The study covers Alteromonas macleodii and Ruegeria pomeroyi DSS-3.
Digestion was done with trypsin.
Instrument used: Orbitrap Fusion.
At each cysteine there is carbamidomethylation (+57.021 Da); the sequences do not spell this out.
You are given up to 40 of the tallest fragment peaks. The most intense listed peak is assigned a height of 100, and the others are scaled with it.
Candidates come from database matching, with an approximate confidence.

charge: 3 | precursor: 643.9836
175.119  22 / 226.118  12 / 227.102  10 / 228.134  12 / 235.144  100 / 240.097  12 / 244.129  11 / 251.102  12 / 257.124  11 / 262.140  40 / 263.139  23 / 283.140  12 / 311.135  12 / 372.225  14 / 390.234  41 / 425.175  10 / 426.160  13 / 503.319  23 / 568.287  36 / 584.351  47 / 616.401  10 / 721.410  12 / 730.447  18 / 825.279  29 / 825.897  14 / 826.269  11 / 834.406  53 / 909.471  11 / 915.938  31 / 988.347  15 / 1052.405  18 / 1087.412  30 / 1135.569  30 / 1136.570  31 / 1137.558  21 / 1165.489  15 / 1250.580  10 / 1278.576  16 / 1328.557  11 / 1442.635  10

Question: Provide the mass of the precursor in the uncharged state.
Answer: 1928.929 Da; that is (m/z − 1.00728) times 3.

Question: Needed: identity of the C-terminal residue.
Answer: K, lysine.

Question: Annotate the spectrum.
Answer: 262.14 = y(2), 390.23 = y(3), 503.32 = y(4), 616.40 = y(5), 730.45 = y(6), 834.41 = y(13)(2+), 915.94 = y(14)(2+), 263.14 = b(2), 1087.41 = b(8), 244.13 = y(2)-H2O, 372.23 = y(3)-H2O, 825.90 = b(13)-H2O(2+), 235.14 = a(2), 228.13 = int. IN

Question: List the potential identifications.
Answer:
- VYYDRDCDINLIKDK (99%)
Probable second peptide in the scan: QGAADYSVPEGMHPNVVR/3 at m/z 642.98, with 175.12 = y(1), 257.12 = b(3), 584.35 = y(5), 721.41 = y(6), 909.47 = y(8), 1135.57 = y(10)